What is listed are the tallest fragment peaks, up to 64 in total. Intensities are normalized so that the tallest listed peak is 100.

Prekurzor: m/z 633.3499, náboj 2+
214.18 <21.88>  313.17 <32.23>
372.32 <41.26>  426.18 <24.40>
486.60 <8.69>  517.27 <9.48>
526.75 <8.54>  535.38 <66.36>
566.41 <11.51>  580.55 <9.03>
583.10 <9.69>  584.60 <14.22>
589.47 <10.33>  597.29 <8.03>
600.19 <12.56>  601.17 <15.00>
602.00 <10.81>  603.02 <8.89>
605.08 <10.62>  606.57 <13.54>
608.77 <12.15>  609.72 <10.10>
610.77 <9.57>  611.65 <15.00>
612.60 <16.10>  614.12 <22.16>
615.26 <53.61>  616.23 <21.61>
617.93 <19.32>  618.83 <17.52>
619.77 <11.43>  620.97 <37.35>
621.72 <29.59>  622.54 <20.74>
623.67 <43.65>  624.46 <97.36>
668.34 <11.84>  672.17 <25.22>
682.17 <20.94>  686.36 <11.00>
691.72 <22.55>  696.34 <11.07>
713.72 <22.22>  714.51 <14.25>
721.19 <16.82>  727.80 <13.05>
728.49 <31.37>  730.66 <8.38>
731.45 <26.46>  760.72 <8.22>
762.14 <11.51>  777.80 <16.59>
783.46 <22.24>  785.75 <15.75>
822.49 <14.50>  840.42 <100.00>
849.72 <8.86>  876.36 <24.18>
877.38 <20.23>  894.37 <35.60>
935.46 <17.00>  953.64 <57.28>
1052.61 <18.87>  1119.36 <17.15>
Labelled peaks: 372.32 y(3); 535.38 y(4); 783.46 y(6); 840.42 y(7); 953.64 y(8); 1052.61 y(9); 214.18 b(2); 313.17 b(3); 426.18 b(4); 731.45 b(7); 894.37 b(8); 517.27 y(4)-H2O; 822.49 y(7)-H2O; 566.41 b(6)-H2O; 624.46 parent-H2O²⁺
Best candidate: VNVIGTFYPQK 99%
Modifications: none | Chemical formula: C60H92N14O16 | Intensity explained: 41% | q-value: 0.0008 | Order taken from the database: V1-N2, T6-F7, P9-K11

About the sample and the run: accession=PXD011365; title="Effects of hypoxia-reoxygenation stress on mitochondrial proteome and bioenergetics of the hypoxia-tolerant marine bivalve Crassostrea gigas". Sampled organism(s): Magallana gigas. The study asks how hypoxia-reoxygenation stress changes mitochondrial function and the mitochondrial proteome and phosphoproteome of the hypoxia-tolerant Pacific oyster. Gill mitochondria from oysters exposed to normoxia (control), 24 h hypoxia, or hypoxia followed by 1 h reoxygenation were analysed. Total mitochondrial proteome (n=3 per condition) and phosphoprotein-enriched fractions (n=5 per condition) were measured. Protein digestion was performed with trypsin. Spectra were acquired by CID fragmentation. Low-resolution MS/MS; allow 0.5 m/z on fragment masses.